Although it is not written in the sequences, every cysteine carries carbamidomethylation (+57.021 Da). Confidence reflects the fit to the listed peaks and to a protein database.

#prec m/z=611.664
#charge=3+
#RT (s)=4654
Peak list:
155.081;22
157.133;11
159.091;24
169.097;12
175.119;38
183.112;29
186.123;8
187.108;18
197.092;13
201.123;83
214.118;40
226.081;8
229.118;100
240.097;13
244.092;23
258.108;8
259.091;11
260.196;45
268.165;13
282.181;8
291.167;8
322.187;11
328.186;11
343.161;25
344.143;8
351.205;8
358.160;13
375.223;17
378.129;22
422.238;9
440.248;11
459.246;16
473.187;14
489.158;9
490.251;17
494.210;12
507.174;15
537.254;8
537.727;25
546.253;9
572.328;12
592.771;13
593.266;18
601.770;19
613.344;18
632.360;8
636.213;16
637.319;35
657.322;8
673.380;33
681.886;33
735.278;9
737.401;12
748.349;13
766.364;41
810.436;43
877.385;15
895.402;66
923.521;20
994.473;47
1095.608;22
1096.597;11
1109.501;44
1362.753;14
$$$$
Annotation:
* 810.436 = y6
* 214.118 = b2
* 175.119 = y1
* 673.380 = y5
* 681.886 = y12^2
* 343.161 = b3
* 1095.608 = y9
* 923.521 = y7
* 459.246 = y3
* 1362.753 = y12
* 268.165 = internal PGL
* 197.092 = b2-NH3
* 572.328 = y4
* 737.401 = y13-NH3^2
* 440.248 = internal PGLTA
* 322.187 = internal AIH
* 328.186 = y5-H2O^2
* 186.123 = a2
Call: VNEQPGLTAIHTLFHR (confidence 99%)
Formula: C82H129N25O23
Theoretical neutral mass: 1831.9693 Da
Observed mass: 1831.970 Da
Residues the ladder does not order: V1-N2, P5-L7, T8-A9, F14-H15

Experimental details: The sample: organism: Eulimnogammarus verrucosus; material: hemocytes. Protease: trypsin. Instrument of acquisition: Q Exactive.